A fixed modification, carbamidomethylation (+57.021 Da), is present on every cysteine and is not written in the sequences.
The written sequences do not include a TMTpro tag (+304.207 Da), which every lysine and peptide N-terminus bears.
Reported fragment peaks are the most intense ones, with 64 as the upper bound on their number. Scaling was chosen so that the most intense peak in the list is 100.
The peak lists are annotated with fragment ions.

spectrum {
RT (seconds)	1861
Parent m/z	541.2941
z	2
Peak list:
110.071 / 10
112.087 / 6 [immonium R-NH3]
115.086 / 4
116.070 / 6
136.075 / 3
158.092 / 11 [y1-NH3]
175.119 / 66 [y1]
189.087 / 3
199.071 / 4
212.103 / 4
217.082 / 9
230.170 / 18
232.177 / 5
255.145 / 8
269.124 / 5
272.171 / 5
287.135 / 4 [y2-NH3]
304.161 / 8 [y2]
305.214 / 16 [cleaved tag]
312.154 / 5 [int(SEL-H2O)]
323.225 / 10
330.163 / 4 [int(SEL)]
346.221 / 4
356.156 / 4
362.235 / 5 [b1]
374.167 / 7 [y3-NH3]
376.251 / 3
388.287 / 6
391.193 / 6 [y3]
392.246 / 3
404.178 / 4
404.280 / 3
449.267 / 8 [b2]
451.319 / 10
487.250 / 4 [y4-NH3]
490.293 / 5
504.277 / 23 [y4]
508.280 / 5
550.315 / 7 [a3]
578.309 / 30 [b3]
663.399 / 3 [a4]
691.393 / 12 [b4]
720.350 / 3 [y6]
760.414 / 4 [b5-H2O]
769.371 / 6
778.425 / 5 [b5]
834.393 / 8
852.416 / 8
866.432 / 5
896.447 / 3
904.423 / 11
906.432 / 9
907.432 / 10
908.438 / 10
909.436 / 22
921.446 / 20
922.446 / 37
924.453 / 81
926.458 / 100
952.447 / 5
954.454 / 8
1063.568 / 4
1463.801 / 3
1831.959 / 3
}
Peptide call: GSELSER
ID confidence: tentative
Alternatives: GSEISER [tentative]
Neutral mass: 1080.574 Da

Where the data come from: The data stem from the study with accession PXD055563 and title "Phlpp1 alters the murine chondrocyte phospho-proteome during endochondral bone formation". The material is from Mus musculus. Recorded for this sample: material: chondrocytes; extract: total protein (unenriched); fraction: 11. The protein sample was treated with trypsin for digestion. Instrument used: Orbitrap Fusion Lumos.